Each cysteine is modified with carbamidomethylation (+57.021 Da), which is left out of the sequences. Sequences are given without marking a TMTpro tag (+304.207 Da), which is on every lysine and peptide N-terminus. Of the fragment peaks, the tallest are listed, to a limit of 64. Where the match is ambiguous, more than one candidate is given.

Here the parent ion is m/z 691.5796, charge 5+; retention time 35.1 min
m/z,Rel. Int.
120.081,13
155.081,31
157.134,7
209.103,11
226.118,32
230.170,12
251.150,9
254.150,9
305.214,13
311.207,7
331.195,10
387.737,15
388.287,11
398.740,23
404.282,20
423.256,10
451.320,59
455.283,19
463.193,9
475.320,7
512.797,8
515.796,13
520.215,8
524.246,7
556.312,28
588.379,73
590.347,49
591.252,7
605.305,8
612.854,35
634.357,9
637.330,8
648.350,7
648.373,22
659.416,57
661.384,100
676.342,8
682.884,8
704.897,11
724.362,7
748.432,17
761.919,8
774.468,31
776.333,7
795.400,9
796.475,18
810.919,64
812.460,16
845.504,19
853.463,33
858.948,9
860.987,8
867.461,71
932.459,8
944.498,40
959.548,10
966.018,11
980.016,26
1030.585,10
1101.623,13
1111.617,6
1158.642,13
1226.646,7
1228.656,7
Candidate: VADALANAAGHLDD(-h2o)LPGALSALSDLHAHK
P(correct): 0.45
Not ruled out: VADALANAAGHLD(-h2o)DLPGALSALSDLHAHK [0.45]
Measured neutral mass: 3452.862 Da
Labelled peaks, assuming the first: b4 = 661.384, y2 = 588.379, b15(2+) = 867.461, b14(2+) = 810.919, y1 = 451.320, y3 = 659.416, b3 = 590.347, b17(2+) = 944.498, y8(2+) = 612.854, internal-PGA = 226.118, internal-PG = 155.081, b5 = 774.468, y7(2+) = 556.312, b18(2+) = 980.016, y4(2+) = 398.740, y9(2+) = 648.373, b1 = 404.282, y5(2+) = 455.283, b6 = 845.504, y4 = 796.475, y11(2+) = 748.432, y13(2+) = 812.460, b10 = 1158.642, cleaved tag = 305.214, b9 = 1101.623, b12(2+) = 704.897, internal-HA = 209.103, b7 = 959.548, b8 = 1030.585, b15-NH3(2+) = 858.948, internal-HLDD(-h2o) = 463.193, internal-HL = 251.150, y14(2+) = 860.987, y6(2+) = 512.797, y10-H2O(2+) = 682.884, b2 = 475.320, b11(2+) = 648.350, y7 = 1111.617

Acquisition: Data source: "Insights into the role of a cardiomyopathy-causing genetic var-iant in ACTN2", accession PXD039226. Organism: Mus musculus. Experimental condition: strain: C57BL/6J; material: embryonic heart ventricle; time: embryonic day 15.5; multiplexed genotypes: wild type and homozygous Actn2 p.Met228Thr (6 each). Protease used: trypsin. Instrument: Q Exactive HF.